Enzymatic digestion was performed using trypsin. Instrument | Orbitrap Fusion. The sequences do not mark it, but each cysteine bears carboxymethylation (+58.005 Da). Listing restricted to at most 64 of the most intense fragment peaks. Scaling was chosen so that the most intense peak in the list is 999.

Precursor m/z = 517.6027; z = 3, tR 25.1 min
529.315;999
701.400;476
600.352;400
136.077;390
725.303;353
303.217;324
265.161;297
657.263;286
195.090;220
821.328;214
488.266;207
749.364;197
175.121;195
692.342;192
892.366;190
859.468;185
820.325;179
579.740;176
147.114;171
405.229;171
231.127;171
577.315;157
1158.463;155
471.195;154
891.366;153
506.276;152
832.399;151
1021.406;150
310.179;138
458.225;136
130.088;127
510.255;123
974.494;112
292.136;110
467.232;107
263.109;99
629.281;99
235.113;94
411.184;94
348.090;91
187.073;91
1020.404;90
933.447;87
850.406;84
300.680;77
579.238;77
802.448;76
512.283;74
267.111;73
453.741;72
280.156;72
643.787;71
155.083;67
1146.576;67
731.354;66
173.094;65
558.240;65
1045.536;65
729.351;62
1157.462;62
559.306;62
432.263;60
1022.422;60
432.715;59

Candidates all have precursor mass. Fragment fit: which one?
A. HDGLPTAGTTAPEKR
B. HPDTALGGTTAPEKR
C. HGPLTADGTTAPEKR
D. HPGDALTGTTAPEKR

The answer is C, HGPLTADGTTAPEKR. The matched b and y ions number 13 for A, 13 for B, 20 for C and 14 for D.

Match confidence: confident, 99%
Ions assigned:
mz,ion
155.083,GP internal
173.094,TA internal
175.121,y1
187.073,AD internal
195.090,b2
265.161,y4++
280.156,b6-H2O++
300.680,y5++
303.217,y2
405.229,b4
432.263,y3
467.232,b10-H2O++
488.266,b5-H2O
506.276,b5
512.283,y4-NH3
529.315,y4
559.306,b6-H2O
577.315,b6
600.352,y5
692.342,b7
701.400,y6
731.354,b8-H2O
749.364,b8
802.448,y7
832.399,b9-H2O
850.406,b9
859.468,y8
933.447,b10-H2O
974.494,y9
1045.536,y10
1146.576,y11